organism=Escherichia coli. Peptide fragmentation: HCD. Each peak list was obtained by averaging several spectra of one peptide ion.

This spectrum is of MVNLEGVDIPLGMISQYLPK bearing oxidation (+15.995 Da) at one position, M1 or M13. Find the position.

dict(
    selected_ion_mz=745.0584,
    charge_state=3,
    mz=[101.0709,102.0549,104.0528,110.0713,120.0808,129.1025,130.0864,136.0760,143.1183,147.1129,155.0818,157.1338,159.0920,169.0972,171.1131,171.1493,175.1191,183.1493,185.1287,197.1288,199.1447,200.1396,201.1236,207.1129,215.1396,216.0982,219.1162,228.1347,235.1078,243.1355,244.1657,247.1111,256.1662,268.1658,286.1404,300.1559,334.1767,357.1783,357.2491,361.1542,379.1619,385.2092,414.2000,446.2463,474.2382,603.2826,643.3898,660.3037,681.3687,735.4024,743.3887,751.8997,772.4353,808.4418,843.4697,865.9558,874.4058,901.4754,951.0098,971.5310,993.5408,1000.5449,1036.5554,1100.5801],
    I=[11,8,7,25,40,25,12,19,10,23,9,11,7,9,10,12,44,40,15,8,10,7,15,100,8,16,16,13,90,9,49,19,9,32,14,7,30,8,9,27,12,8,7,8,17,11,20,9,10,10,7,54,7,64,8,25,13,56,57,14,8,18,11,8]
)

The evidence from b2 at 247.1111, b3 at 361.1542 and b4 at 474.2382 fits M1 and not M13. M1 is the site: M[+15.9949]VNLEGVDIPLGMISQYLPK.

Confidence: firm, 99%
Fragment annotation:
* 101.07 = imm(Q)
* 102.05 = imm(E)
* 104.05 = imm(M)
* 129.10 = y1-H2O
* 130.09 = y1-NH3
* 136.08 = imm(Y)
* 147.11 = y1
* 219.12 = a2
* 244.17 = y2
* 247.11 = b2
* 357.25 = y3
* 361.15 = b3
* 446.25 = a4
* 474.24 = b4
* 603.28 = b5
* 660.30 = b6
* 735.40 = y6
* 874.41 = b8
* 1036.56 = y9